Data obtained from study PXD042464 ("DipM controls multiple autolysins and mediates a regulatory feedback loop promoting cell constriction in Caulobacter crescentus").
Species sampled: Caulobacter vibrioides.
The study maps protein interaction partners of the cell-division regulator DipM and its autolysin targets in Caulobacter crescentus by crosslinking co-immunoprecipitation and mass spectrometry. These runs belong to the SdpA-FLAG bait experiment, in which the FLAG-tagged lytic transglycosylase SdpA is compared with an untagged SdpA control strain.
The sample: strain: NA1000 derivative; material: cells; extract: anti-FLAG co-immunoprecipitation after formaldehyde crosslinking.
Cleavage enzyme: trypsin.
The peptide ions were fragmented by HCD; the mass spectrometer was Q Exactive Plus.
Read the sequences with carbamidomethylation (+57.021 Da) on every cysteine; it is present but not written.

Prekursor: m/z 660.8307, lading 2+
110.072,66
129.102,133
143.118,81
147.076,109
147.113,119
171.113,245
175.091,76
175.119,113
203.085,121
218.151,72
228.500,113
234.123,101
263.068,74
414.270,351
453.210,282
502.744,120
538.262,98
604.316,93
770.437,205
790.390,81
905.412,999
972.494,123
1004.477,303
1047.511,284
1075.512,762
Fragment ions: 147.076 = y2; 604.316 = b6; 790.390 = b8; 905.412 = b9; 453.210 = b9++; 1004.477 = b10; 502.744 = b10++; 1075.512 = b11; 538.262 = b11++; 143.118 = int(VA-CO); 171.113 = int(VA)
Rank 1: RYGGVAADDVAVAG
Estimated probability: 90%
Could also be: none
Mods: none
Mass error: -0.1 ppm
Share of listed intensity explained: 62%
Cleavages seen: 6 of 13
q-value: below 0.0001
Species: Caulobacter vibrioides
Observed mass: 1319.647 Da